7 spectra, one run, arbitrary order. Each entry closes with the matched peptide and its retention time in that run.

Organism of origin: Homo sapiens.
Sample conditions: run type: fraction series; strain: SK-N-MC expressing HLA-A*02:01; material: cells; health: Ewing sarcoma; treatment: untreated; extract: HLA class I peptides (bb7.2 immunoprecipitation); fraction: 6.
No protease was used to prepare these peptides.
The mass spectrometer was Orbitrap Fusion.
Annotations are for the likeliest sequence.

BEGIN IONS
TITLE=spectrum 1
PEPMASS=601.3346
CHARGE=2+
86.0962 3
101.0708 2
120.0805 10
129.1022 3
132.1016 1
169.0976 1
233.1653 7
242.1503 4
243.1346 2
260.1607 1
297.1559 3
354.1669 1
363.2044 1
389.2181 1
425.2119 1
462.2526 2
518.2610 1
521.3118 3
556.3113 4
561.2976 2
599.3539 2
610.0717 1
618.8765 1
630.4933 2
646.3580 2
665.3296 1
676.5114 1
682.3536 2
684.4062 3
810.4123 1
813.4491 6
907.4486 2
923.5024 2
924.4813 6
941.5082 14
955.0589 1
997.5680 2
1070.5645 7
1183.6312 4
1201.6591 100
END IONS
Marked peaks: prec 1201.6591 | y8 941.5082 | immonium F 120.0805 | b9 1070.5645 | a2 233.1653 | y7 813.4491 | y5 556.3113 | y2-H2O 242.1503 | immonium L/I 86.0962 | y6 684.4062 | int. PAQ 297.1559 | immonium Q 101.0708 | y8-H2O 923.5024 | y8-H2O++ 462.2526 | y2-NH3 243.1346 | b5 646.3580 | y2 260.1607 | int. PAQQ 425.2119 | b4 518.2610 | b3 389.2181 | y1 132.1016 | b6-H2O++ 363.2044
Best hit: FLQEKPAQQL
Probability: 0.99
RT (min): 46.6

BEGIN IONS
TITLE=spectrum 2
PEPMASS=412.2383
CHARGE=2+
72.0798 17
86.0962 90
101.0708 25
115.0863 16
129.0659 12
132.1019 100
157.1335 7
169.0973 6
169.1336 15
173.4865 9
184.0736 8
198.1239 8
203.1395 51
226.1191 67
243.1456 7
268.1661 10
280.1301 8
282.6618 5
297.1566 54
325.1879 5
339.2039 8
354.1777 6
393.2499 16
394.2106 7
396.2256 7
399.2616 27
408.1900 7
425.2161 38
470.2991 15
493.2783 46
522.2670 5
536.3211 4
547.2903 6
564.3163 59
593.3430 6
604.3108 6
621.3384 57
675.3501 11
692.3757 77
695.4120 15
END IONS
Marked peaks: y1 132.1019 | immonium L/I 86.0962 | b8 692.3757 | b3 226.1191 | int. PQAPVA 564.3163 | b7 621.3384 | int. APQ 297.1566 | y2 203.1395 | int. PQAPV 493.2783 | b5 425.2161 | y4 399.2616 | a2 101.0708 | immonium V 72.0798 | y5 470.2991 | y7 695.4120 | b2 129.0659 | b8-NH3 675.3501 | int. APV 268.1661 | a3 198.1239 | int. APVA 339.2039 | int. PQAP 394.2106 | int. QAPV 396.2256 | b5-NH3 408.1900 | b7-NH3 604.3108 | a7 593.3430 | int. AP 169.0973 | b4 354.1777 | b6 522.2670
Best hit: GAPQAPVAL
Probability: 0.99
RT (min): 61.2

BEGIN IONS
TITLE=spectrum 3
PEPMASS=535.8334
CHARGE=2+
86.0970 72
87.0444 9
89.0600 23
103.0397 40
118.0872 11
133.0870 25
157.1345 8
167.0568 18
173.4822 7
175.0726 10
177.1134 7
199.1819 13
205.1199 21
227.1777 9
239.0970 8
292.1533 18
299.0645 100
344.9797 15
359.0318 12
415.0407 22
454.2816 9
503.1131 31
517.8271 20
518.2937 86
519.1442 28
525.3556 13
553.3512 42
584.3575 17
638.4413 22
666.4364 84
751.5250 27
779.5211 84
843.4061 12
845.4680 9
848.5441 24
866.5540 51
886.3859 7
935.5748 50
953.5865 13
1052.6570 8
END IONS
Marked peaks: b7 779.5211 | b6 666.4364 | immonium L/I 86.0970 | b8 866.5540 | b9-H2O 935.5748 | b5 553.3512 | a7 751.5250 | b8-H2O 848.5441 | a6 638.4413 | y2 205.1199 | y3 292.1533 | b9 953.5865 | a5 525.3556 | int. LI-CO 199.1819 | y1 118.0872 | int. SS 175.0726 | b4 454.2816 | int. LI 227.1777
Best hit: RLPSVLISSV
Probability: 0.99
RT (min): 74.6

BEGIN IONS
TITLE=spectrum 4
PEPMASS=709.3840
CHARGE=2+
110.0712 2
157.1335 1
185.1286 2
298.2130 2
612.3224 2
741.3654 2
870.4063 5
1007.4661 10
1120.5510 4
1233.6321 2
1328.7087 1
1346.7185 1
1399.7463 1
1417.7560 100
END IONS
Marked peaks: prec 1417.7560 | y9 1007.4661 | y8 870.4063 | y10 1120.5510 | y11 1233.6321 | y7 741.3654 | b2 185.1286 | y6 612.3224 | immonium H 110.0712 | b3 298.2130 | b12 1328.7087 | y12 1346.7185 | a2 157.1335
Best hit: ALLLHEEHSRAAA
Probability: 0.99
RT (min): 32.6

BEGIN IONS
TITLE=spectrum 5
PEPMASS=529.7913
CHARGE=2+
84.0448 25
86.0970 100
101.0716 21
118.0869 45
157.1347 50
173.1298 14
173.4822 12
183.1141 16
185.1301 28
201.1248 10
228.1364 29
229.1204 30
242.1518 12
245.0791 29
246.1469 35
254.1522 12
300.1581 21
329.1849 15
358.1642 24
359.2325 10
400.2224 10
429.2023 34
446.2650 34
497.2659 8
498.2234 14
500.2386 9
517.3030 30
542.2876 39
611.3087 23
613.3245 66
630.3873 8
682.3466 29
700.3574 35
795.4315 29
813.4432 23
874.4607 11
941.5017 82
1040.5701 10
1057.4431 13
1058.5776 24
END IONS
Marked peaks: immonium L/I 86.0970 | b9 941.5017 | b6 613.3245 | a2 157.1347 | y1 118.0869 | b5 542.2876 | y2 246.1469 | b7 700.3574 | y4 446.2650 | b4 429.2023 | y5 517.3030 | y2-NH3 229.1204 | y2-H2O 228.1364 | b7-H2O 682.3466 | int. DE 245.0791 | b8-H2O 795.4315 | b2 185.1301 | immonium E-H2O 84.0448 | int. LDE 358.1642 | prec 1058.5776 | b8 813.4432 | immonium Q 101.0716 | b3 300.1581 | int. SL-H2O 183.1141 | int. SLQ 329.1849 | int. SL-CO 173.1298 | int. LQ 242.1518 | y8 874.4607 | int. ASLQ 400.2224 | y3 359.2325 | int. SL 201.1248 | y6 630.3873
Best hit: ALDELASLQV
Probability: 0.99
RT (min): 90.1

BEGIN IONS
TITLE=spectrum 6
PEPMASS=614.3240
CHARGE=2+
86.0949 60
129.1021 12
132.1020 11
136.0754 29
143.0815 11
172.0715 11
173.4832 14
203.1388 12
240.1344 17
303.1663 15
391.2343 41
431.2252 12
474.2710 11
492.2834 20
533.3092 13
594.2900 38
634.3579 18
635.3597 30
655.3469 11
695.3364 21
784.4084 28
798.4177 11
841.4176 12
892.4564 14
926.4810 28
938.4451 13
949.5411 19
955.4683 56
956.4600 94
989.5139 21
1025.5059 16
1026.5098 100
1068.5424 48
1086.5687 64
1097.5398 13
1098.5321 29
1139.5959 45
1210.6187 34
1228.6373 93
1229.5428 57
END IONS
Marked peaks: immonium L/I 86.0949 | y10-NH3 1068.5424 | int. PPPV 391.2343 | y5 594.2900 | immonium Y 136.0754 | y6 695.3364 | int. PPPVT 492.2834 | b7 634.3579 | b3 240.1344 | y3 303.1663 | b6 533.3092 | y4 431.2252 | int. PPPVTY 655.3469 | b2 143.0815 | y1 132.1020
Best hit: AAPPPVTYQGNL
Probability: 0.99
RT (min): 62.2

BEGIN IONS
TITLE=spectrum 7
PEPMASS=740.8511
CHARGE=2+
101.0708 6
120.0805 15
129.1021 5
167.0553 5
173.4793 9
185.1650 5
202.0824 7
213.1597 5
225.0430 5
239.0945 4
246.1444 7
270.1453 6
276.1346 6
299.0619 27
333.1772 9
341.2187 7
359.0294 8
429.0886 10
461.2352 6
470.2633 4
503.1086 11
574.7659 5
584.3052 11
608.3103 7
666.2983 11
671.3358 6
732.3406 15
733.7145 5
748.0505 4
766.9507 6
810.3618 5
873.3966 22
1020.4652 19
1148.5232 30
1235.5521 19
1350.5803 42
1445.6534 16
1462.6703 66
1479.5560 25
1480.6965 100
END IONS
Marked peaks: prec 1480.6965 | b10 1148.5232 | b8 873.3966 | b11 1235.5521 | b9 1020.4652 | prec-NH3++ 732.3406 | immonium F 120.0805 | b5 584.3052 | y3 333.1772 | y2 246.1444 | y5 608.3103 | b3 341.2187 | b6 671.3358 | immonium Q 101.0708 | y4 461.2352 | y7 810.3618 | a2 185.1650 | b2 213.1597 | b4 470.2633
Best hit: VLQENSSDFQSNI
Probability: 0.99
RT (min): 63.4